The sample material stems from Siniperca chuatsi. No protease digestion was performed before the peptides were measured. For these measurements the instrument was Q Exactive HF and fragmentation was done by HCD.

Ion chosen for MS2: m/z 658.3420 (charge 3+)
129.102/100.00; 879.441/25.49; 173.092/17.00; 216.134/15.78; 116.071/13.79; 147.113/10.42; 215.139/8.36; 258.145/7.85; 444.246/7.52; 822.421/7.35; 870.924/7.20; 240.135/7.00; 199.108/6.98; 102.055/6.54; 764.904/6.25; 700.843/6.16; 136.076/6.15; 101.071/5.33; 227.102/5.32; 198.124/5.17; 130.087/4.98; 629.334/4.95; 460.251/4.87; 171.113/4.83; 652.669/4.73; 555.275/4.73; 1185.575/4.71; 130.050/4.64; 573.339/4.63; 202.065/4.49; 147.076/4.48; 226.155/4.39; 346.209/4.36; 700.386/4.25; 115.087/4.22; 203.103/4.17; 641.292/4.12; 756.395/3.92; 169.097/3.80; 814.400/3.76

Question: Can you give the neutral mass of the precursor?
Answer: Applying (m/z − 1.00728) × 3 yields 1972.004 Da.

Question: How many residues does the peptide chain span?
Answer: 17 residues in total.

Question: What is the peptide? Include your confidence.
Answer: SKNDETVRQLNDINAQK, confident, 99%

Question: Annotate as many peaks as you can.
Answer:
mz,ion
147.11,y1
346.21,y3
460.25,y4
573.34,y5
700.39,y12^2
764.90,y13^2
822.42,y14^2
879.44,y15^2
216.13,b2
700.84,b12^2
814.40,b14^2
129.10,y1-18
130.09,y1-17
258.15,y2-17
756.40,y13-17^2
870.92,y15-17^2
198.12,b2-18
199.11,b2-17
652.67,precursor-17^3
101.07,imm. Q
102.06,imm. E